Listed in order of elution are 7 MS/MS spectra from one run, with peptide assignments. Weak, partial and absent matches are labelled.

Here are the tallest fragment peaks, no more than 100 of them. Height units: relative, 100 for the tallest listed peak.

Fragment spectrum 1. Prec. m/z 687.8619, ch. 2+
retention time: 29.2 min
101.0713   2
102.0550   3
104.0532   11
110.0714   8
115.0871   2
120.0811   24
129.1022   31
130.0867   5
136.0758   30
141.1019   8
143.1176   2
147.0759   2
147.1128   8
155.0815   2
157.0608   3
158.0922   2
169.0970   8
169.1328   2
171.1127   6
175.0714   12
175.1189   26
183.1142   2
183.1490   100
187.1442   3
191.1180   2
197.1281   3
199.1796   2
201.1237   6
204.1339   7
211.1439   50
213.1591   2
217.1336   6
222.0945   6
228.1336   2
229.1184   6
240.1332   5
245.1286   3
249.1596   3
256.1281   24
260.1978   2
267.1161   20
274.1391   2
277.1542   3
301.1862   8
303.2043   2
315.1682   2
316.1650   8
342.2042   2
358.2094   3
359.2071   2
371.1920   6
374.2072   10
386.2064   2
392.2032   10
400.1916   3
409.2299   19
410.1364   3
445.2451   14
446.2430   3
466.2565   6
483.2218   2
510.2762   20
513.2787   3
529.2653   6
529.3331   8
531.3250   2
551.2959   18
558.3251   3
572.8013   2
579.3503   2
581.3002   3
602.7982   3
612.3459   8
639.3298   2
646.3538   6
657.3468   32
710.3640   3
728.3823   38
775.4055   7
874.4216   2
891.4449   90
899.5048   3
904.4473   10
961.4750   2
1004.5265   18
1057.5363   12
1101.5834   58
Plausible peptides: unknown

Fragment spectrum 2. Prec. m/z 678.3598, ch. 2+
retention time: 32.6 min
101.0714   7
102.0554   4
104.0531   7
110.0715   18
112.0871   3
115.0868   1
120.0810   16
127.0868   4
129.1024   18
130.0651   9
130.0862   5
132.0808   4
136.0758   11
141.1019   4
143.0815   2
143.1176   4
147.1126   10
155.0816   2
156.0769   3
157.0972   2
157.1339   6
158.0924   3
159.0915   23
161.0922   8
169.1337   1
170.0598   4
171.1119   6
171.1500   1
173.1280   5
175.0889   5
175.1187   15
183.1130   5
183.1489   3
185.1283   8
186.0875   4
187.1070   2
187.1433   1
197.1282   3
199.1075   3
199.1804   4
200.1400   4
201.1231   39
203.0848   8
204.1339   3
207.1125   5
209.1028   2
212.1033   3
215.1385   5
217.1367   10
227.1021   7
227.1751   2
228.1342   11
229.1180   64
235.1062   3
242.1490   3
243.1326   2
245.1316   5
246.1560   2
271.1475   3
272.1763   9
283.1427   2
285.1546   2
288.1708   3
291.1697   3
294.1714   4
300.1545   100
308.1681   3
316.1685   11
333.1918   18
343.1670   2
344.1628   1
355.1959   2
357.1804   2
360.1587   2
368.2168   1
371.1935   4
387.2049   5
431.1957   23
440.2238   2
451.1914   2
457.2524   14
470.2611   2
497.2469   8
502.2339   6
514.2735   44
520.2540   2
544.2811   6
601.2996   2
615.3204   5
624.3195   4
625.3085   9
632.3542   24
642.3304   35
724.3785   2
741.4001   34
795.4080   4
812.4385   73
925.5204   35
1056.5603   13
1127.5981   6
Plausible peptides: unidentified

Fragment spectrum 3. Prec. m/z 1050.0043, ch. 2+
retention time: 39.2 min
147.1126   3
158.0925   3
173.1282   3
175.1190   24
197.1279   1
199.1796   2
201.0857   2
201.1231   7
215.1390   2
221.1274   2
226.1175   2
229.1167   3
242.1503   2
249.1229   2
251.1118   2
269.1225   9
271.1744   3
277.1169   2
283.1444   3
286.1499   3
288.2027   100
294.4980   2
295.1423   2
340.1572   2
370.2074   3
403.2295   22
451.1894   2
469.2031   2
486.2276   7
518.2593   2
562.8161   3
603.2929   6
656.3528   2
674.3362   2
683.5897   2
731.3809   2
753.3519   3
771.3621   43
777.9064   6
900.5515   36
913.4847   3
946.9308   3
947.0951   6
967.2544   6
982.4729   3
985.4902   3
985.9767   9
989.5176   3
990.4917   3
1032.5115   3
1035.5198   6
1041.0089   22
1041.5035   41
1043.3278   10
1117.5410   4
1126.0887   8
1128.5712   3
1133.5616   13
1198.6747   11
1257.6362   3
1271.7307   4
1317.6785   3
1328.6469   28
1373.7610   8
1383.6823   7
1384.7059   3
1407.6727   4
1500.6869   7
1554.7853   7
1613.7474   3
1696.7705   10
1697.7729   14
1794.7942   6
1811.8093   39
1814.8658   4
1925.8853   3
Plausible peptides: no reliable match

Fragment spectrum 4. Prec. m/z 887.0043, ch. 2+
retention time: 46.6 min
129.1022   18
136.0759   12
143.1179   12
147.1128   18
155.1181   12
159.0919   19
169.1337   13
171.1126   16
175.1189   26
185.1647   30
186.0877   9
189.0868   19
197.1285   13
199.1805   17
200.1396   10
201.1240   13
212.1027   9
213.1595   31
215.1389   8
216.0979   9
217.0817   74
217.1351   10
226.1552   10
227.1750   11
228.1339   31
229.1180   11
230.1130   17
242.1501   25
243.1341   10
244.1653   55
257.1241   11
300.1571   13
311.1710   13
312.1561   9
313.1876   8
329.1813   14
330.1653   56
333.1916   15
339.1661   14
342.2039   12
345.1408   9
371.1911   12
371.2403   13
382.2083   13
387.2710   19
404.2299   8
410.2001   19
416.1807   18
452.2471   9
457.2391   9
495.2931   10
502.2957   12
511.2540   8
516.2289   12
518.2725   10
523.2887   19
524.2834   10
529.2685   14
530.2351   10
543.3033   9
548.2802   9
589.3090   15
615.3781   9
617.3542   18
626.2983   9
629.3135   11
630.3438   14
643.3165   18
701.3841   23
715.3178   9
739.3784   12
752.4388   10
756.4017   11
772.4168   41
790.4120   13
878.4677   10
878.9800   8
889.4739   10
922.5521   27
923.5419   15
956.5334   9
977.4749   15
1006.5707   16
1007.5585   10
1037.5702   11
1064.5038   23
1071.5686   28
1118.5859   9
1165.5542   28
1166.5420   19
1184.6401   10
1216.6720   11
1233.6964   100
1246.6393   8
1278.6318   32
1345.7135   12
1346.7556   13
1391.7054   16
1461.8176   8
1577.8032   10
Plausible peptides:
- GLAANLPVDGLHIDLVR [0.99]
Explained peaks: y11 at 1233.6964, y8 at 922.5521, y1 at 175.1189, b3 at 242.1501, b5-NH3 at 410.2001, y3 at 387.2710, b6-NH3 at 523.2887, y11 2+ at 617.3542, b2 at 171.1126, a2 at 143.1179, internal IDL at 342.2039, y4 at 502.2957, y11-NH3 at 1216.6720, y9 at 1037.5702, internal AAN at 257.1241, y6 at 752.4388, internal PVD at 312.1561, y5 at 615.3781, b4 at 313.1876

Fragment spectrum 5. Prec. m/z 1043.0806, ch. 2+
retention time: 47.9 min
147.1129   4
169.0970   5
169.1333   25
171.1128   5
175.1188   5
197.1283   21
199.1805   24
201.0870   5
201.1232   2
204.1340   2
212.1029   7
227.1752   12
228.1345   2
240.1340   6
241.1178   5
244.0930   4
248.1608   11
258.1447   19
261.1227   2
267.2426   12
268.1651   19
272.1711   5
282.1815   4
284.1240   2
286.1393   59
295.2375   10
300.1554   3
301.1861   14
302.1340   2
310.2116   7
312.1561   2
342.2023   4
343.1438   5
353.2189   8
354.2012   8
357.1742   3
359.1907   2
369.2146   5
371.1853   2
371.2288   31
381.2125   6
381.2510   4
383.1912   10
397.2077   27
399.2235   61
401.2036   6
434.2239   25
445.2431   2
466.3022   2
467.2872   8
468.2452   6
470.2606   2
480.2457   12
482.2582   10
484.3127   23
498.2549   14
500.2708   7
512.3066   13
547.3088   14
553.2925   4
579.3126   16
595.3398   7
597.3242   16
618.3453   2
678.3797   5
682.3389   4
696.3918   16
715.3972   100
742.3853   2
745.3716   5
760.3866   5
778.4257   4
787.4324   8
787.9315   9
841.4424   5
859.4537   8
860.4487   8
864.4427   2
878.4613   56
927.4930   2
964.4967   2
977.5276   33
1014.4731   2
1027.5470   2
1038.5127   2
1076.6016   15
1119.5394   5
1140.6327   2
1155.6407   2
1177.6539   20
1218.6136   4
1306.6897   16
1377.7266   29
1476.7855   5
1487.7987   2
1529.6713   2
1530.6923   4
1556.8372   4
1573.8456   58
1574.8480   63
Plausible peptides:
- LIN(deam)GIPVAETVVYPAIGETK [0.99]
Explained peaks: y7 at 715.3972, y15 isotope at 1574.8480, b4 at 399.2235, internal IN(deam)G at 286.1393, y15 at 1573.8456, y8 at 878.4613, y9 at 977.5276, a4 at 371.2288, y13 at 1377.7266, internal PVAE at 397.2077, y4 at 434.2239, internal PV-CO at 169.1333, a2 at 199.1805, a5 at 484.3127, internal PV at 197.1283, y11 at 1177.6539, internal GIP at 268.1651, y12 at 1306.6897, internal PVAETV at 597.3242, y10 at 1076.6016, y5 at 547.3088, internal PVAET at 498.2549, b5 at 512.3066, b2 at 227.1752, y2 at 248.1608, internal N(deam)GIP at 383.1912, y15 2+ isotope at 787.9315, y8-H2O at 860.4487, y15 2+ at 787.4324, internal IPV at 310.2116, internal PAIGE at 468.2452, internal VAET at 401.2036, b4-H2O at 381.2125, y14 at 1476.7855, internal PA at 169.0970, internal GI at 171.1128, internal AE at 201.0870, b3 at 342.2023, y1 at 147.1129, y15-H2O 2+ at 778.4257, internal IPVA at 381.2510, internal PAI at 282.1815, internal VAE at 300.1554, internal TV at 201.1232, internal YP at 261.1227, internal YPAI at 445.2431, y3-H2O at 359.1907, internal AET-H2O at 284.1240, internal AET at 302.1340, y6 at 618.3453

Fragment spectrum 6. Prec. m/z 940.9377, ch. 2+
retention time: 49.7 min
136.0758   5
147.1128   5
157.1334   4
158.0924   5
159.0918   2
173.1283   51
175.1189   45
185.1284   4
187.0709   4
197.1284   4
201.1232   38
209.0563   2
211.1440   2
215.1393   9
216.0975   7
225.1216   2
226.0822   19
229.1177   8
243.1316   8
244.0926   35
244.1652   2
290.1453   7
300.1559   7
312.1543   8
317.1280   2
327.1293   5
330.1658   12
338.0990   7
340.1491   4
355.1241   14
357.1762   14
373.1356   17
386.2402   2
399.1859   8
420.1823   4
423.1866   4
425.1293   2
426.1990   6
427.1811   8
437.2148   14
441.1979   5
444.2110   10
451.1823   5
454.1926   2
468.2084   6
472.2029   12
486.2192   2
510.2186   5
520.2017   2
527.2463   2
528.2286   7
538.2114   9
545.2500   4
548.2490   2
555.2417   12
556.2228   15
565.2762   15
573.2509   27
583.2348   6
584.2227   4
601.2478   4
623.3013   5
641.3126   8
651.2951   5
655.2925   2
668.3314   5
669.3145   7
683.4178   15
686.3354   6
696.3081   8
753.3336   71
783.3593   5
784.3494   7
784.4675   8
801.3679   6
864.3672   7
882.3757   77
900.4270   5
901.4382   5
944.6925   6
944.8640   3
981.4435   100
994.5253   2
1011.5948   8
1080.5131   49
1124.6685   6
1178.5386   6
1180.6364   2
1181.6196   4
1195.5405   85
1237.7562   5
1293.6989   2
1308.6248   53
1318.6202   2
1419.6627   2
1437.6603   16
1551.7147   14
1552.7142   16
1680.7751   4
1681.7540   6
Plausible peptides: not identified

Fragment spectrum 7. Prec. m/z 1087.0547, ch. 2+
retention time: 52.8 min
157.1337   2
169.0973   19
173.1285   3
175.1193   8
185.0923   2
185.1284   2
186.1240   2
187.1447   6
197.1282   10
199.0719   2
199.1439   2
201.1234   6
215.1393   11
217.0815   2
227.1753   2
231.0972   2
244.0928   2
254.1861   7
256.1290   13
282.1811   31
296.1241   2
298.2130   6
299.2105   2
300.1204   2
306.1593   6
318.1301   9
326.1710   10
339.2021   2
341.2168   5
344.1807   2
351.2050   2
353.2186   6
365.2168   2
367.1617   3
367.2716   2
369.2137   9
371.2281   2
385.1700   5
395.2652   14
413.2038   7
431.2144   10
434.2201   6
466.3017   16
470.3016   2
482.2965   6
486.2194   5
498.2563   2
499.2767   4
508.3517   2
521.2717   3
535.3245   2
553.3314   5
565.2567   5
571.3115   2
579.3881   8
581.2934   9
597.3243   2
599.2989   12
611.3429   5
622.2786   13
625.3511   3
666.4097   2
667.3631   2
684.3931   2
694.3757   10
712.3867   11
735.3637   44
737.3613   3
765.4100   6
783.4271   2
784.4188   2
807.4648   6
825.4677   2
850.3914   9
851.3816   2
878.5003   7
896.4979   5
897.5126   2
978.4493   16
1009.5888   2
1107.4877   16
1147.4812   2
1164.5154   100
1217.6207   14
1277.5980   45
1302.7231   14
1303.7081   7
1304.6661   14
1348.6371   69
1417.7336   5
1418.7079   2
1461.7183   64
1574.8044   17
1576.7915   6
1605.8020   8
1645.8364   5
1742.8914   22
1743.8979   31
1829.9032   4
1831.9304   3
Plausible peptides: not identified

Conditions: Digestion of the proteins employed trypsin. Data acquired on Q Exactive.